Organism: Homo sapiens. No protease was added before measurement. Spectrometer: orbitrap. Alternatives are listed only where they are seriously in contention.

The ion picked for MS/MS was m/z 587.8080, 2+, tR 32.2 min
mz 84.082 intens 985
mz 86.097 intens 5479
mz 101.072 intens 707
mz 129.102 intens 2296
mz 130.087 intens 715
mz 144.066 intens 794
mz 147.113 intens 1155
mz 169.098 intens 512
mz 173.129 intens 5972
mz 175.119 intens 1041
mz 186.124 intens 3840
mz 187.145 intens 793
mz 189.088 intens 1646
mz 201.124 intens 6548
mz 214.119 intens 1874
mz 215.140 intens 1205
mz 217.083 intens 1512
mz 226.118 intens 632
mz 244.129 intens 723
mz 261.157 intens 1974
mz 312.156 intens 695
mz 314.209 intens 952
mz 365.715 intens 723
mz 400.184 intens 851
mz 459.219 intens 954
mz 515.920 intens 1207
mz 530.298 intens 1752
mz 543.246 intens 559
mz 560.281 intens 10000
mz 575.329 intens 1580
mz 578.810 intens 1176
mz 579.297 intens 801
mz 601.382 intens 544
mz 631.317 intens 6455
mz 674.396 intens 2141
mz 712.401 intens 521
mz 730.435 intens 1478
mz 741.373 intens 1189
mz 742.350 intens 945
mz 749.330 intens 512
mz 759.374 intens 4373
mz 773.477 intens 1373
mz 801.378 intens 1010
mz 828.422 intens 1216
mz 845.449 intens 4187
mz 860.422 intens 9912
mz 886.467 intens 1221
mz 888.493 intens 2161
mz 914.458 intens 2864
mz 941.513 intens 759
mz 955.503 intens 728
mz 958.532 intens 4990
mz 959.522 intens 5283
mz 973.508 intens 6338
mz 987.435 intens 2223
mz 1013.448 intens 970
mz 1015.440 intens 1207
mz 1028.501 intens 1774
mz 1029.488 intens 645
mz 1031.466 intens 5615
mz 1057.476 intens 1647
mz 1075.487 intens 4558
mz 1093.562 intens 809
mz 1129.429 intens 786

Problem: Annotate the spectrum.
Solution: 147.113 = y_1; 261.157 = y_2; 601.382 = y_5; 365.715 = y_6^2; 845.449 = y_7; 958.532 = y_8; 530.298 = y_9^2; 217.083 = b_2; 801.378 = b_7; 914.458 = b_8; 1028.501 = b_9; 129.102 = y_1-18; 130.087 = y_1-17; 244.129 = y_2-17; 828.422 = y_7-17; 941.513 = y_8-17; 312.156 = b_3-18; 189.088 = a_2; 886.467 = a_8; 578.810 = prec-18^2; 579.297 = prec-17^2; 84.082 = immonium K-17; 86.097 = immonium L/I

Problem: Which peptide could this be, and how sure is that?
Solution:
- DTIDERAINK (99%)
Another precursor seems to contribute: NVADVVSKGQR [z=2] - 175.119 = y_1; 214.119 = b_2; 400.184 = b_4; 575.329 = y_5; 674.396 = y_6; 888.493 = y_8